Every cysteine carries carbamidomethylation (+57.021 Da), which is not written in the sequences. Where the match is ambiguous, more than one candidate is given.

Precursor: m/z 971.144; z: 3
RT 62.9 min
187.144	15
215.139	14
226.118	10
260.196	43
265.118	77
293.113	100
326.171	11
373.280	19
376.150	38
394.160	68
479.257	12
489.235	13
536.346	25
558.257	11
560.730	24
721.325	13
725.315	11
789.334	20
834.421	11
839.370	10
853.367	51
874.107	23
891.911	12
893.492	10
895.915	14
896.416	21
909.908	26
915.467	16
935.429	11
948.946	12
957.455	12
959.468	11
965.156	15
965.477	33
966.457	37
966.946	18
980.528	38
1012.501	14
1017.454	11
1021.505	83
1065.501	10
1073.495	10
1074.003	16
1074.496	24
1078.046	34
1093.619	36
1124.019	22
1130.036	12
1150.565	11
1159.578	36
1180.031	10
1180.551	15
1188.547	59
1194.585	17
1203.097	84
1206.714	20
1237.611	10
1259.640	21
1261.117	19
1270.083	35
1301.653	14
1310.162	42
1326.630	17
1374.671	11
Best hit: YETLSYLPDLSQEQLLSEVEYLLK and a calcium ion in place of two protons (+37.947 Da), position not fixed by the fragments [0.90]
Precursor neutral mass: 2910.410 Da
Assigned peaks: 187.144: y3^2 | 215.139: int TL | 260.196: y2 | 265.118: a2 | 293.113: b2 | 373.280: y3 | 376.150: b3-H2O | 394.160: b3 | 489.235: b4-H2O | 536.346: y4 | 893.492: y7 | 965.477: precursor-NH3^3 | 980.528: y8 | 1012.501: y17-H2O^2 | 1021.505: y17^2 | 1078.046: y18^2 | 1093.619: y9 | 1150.565: y19-H2O^2 | 1159.578: y19^2 | 1194.585: y20-NH3^2 | 1203.097: y20^2 | 1259.640: y21^2 | 1301.653: y22-NH3^2 | 1310.162: y22^2 | 1374.671: y23^2

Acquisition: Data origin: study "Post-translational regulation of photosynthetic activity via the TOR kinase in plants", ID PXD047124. Sample species: Nicotiana benthamiana. Sample conditions: material: leaf; treatment: biotin labelling; time: 2 h; extract: streptavidin enrichment of biotinylated proteins. Proteolysis: trypsin. The mass spectrometer used was Q Exactive, with HCD as the fragmentation method.